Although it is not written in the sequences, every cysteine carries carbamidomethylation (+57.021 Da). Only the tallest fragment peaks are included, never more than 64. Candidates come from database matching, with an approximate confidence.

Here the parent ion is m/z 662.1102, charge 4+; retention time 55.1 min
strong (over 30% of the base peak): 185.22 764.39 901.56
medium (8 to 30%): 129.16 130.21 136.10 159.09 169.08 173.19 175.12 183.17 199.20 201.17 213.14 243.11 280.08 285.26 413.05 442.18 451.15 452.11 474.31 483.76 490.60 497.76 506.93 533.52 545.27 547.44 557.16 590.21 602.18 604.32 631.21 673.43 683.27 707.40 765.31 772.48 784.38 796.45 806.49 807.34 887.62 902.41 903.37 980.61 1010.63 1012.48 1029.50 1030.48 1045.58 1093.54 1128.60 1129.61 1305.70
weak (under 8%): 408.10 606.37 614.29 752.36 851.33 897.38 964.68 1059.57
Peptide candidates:
  VLLEGGRPADTPVLVVQHGTTMAQR (high, 90%)
PTMs: none; Molecular formula: C114H193N35O35S; Monoisotopic mass: 2644.4119 Da; Bonds covered: 11 of 24; Species: Mycolicibacterium smegmatis; Measured neutral mass: 2644.412 Da
Labelled peaks:
  175.12 y1
  185.22 a2
  213.14 b2
  285.26 y2-H2O or b6(2+)
  604.32 b12(2+)
  606.37 y5
  614.29 y11(2+)
  707.40 y6
  764.39 y7
  765.31 y7 13C
  901.56 y8
  902.41 y8 13C
  980.61 a10
  1012.48 y9-NH3
  1029.50 y9
  1030.48 y9 13C
  1128.60 y10
  1129.61 y10 13C
  1305.70 b13

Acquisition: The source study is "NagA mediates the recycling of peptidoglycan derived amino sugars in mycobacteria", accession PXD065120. Derived from Mycolicibacterium smegmatis. Conditions of this sample: material: whole cells; medium: Middlebrook 7H9; time: mid-exponential phase (OD600 0.8); genotype: wild type. Cleaved with trypsin. The mass spectrometer was Orbitrap Fusion. Fragment m/z values are accurate only to about 0.5.